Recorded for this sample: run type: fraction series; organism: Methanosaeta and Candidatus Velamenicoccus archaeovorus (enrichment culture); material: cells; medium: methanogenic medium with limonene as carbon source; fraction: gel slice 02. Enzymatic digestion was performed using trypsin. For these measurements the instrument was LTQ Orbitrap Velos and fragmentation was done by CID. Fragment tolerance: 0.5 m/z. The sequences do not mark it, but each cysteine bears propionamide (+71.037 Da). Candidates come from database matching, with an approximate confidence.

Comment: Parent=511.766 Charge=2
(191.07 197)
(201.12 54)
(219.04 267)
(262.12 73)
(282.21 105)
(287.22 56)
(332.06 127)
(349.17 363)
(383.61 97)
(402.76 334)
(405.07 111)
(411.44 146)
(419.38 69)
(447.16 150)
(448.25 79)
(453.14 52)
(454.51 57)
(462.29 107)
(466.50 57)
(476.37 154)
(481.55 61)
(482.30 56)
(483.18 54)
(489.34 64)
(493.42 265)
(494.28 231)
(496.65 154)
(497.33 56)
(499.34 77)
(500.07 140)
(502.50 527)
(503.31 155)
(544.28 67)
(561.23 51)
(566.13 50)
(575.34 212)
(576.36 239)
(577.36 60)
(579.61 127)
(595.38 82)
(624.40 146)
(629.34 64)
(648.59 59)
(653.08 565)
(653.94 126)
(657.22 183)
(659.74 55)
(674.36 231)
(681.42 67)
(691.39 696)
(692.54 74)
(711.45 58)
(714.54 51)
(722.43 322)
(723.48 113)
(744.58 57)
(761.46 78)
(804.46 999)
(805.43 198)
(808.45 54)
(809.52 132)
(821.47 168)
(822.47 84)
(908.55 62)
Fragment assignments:
ion	m/z
a2+	191.07
b2-H2O+	201.12
b2+	219.04
y2+	262.12
b3+	332.06
y3+	349.17
y7++	402.76
b4+	447.16
y4+	462.29
y8++	476.37
prec-H2O++	502.50
b5-NH3+	544.28
b5+	561.23
y5+	576.36
y5+ 13C	577.36
b6+	674.36
y6+	691.39
y6+ 13C	692.54
b7+	761.46
y7+	804.46
y7+ 13C	805.43
Possible identities:
1. AFLDNLSSR: 0.99
Molecular formula: C44H71N13O15
Theoretical neutral mass: 1021.5193 Da
Intensity explained: 50%
Bonds covered: 7 of 8
Observed mass: 1021.517 Da
Stretches of unproven order: S8-R9